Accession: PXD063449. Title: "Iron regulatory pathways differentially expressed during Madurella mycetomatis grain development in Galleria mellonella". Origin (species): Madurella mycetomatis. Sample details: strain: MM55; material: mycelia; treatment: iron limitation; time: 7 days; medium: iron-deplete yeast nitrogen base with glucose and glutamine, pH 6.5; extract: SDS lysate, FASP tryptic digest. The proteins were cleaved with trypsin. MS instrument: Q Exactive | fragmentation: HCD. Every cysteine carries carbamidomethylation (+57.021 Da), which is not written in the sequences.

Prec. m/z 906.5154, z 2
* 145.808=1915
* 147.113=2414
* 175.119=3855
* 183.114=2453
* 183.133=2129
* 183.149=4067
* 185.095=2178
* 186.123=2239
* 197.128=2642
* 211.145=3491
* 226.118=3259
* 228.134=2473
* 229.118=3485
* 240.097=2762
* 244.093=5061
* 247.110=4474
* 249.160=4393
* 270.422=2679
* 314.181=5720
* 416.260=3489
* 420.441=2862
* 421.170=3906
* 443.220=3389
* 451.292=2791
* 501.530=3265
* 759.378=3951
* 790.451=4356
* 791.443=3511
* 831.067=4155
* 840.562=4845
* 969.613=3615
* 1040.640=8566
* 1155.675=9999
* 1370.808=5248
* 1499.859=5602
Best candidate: GGKAETLDAEIVLVAIGR - 0.90
Elemental formula: C79H138N22O26 | Monoisotopic mass: 1811.0153 Da | Precursor error: +0.5 ppm | Share of listed intensity explained: 35% | Cleavages seen: 8 of 17 | Source protein: Dihydrolipoyl dehydrogenase (MMYC01_204952, A0A175W4E2) | Location: 287-304 | Organism: Madurella mycetomatis | Precursor neutral mass: 1811.016 Da | Order taken from the database: G1-A4, T6-L7, I11-V14, A15-G17
Fragment annotation: 175.119 [y_1], 226.118 [b_3-NH3], 314.181 [b_4], 416.260 [y_4], 443.220 [b_5], 840.562 [y_8], 969.613 [y_9], 1040.640 [y_10], 1155.675 [y_11]